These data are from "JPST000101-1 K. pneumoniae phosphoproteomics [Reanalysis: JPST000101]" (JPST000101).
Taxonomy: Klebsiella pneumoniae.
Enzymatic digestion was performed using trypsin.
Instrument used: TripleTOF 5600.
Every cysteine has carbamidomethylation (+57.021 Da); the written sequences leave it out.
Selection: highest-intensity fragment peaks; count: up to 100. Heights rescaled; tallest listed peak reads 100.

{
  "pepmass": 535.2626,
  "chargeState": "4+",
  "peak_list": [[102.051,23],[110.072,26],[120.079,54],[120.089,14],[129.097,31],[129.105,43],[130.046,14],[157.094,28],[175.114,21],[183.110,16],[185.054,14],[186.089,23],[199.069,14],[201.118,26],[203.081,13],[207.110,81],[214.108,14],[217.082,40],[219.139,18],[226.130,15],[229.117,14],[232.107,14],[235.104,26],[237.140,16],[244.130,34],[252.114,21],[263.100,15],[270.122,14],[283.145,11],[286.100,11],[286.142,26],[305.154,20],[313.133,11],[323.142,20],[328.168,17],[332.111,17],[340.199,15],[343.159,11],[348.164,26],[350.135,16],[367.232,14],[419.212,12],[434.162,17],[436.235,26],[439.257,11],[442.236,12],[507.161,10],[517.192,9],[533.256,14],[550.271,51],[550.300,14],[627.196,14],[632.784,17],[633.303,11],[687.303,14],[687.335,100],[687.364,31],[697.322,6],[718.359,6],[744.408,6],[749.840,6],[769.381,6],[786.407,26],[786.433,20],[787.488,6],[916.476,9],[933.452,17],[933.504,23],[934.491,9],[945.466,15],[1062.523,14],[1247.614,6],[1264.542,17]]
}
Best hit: GVEVVGVSFDSEFVHNAW[Trp->Kynurenin]R (0.85)
Modifications: oxidation to kynurenine on W18; Formula: C96H140N26O30; Precursor error: -0.7 ppm; Explained intensity: 35%; Bonds covered: 11 of 18; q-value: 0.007; Residues whose order the peaks leave open: G1-V2, V4-G6, S8-F9, D10-S11, A17-R19
Assigned peaks:
- 687.335: y5
- 120.079: immonium F
- 550.271: y4
- 244.130: GVS internal
- 157.094: b2
- 348.164: y2-NH3
- 110.072: immonium H
- 286.142: b3
- 436.235: y3
- 786.407: y6
- 332.111: DSE internal
- 632.784: y10^2+
- 933.452: y7
- 350.135: SFD internal
- 533.256: y13^3+
- 1062.523: y8
- 749.840: y12^2+
- 697.322: y11-H2O^2+
- 769.381: y6-NH3